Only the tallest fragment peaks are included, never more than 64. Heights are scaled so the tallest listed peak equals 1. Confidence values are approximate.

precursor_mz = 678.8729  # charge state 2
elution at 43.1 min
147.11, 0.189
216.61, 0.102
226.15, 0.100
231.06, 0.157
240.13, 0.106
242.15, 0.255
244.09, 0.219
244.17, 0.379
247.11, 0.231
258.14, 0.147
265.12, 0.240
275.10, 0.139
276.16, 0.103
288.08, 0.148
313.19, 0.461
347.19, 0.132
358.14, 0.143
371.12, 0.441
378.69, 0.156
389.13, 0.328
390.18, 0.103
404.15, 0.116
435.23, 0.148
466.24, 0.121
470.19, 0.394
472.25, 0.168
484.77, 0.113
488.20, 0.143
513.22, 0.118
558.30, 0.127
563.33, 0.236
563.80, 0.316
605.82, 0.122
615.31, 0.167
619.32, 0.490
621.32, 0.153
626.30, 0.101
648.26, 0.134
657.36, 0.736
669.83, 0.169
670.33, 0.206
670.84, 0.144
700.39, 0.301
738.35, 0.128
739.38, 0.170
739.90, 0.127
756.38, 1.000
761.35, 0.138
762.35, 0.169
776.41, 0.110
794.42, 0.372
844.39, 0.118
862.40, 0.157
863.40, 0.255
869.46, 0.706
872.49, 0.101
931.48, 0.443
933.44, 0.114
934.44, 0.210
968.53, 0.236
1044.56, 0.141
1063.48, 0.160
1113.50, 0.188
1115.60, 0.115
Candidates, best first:
1. GAIAIHHPNVAEK (prob. 99%)
PTMs: none | Precursor error: +0.2 ppm | Matched intensity: 29% | Bonds covered: 8 of 12 | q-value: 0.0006 | Protein's organism: Achromobacter lyticus | Precursor neutral mass: 1355.731 Da | Order not fixed by the main ion series: G1-I3, P8-V10
Ion assignments:
147.11, 0.189 (y(1))
216.61, 0.102 (unassigned)
226.15, 0.100 (unassigned)
231.06, 0.157 (unassigned)
240.13, 0.106 (unassigned)
242.15, 0.255 (b(3))
244.09, 0.219 (unassigned)
244.17, 0.379 (unassigned)
247.11, 0.231 (unassigned)
258.14, 0.147 (y(2)-H2O)
265.12, 0.240 (unassigned)
275.10, 0.139 (unassigned)
276.16, 0.103 (y(2))
288.08, 0.148 (unassigned)
313.19, 0.461 (b(4))
347.19, 0.132 (y(3))
358.14, 0.143 (unassigned)
371.12, 0.441 (unassigned)
378.69, 0.156 (unassigned)
389.13, 0.328 (unassigned)
390.18, 0.103 (unassigned)
404.15, 0.116 (unassigned)
435.23, 0.148 (unassigned)
466.24, 0.121 (y(8)²⁺)
470.19, 0.394 (unassigned)
472.25, 0.168 (unassigned)
484.77, 0.113 (unassigned)
488.20, 0.143 (unassigned)
513.22, 0.118 (unassigned)
558.30, 0.127 (y(10)²⁺)
563.33, 0.236 (b(6))
563.80, 0.316 (unassigned)
605.82, 0.122 (b(12)²⁺)
615.31, 0.167 (unassigned)
619.32, 0.490 (unassigned)
621.32, 0.153 (unassigned)
626.30, 0.101 (unassigned)
648.26, 0.134 (unassigned)
657.36, 0.736 (y(6))
669.83, 0.169 (unassigned)
670.33, 0.206 (unassigned)
670.84, 0.144 (unassigned)
700.39, 0.301 (b(7))
738.35, 0.128 (unassigned)
739.38, 0.170 (unassigned)
739.90, 0.127 (unassigned)
756.38, 1.000 (unassigned)
761.35, 0.138 (unassigned)
762.35, 0.169 (unassigned)
776.41, 0.110 (y(7)-H2O)
794.42, 0.372 (y(7))
844.39, 0.118 (unassigned)
862.40, 0.157 (unassigned)
863.40, 0.255 (unassigned)
869.46, 0.706 (unassigned)
872.49, 0.101 (unassigned)
931.48, 0.443 (y(8))
933.44, 0.114 (unassigned)
934.44, 0.210 (unassigned)
968.53, 0.236 (unassigned)
1044.56, 0.141 (y(9))
1063.48, 0.160 (unassigned)
1113.50, 0.188 (unassigned)
1115.60, 0.115 (y(10))

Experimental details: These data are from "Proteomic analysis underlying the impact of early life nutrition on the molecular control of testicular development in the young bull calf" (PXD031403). The biological source of the sample is Bos taurus. Experimental condition: material: testes parenchyma. Enzyme used for proteolysis: trypsin. Which instrument and fragmentation? Q Exactive and HCD.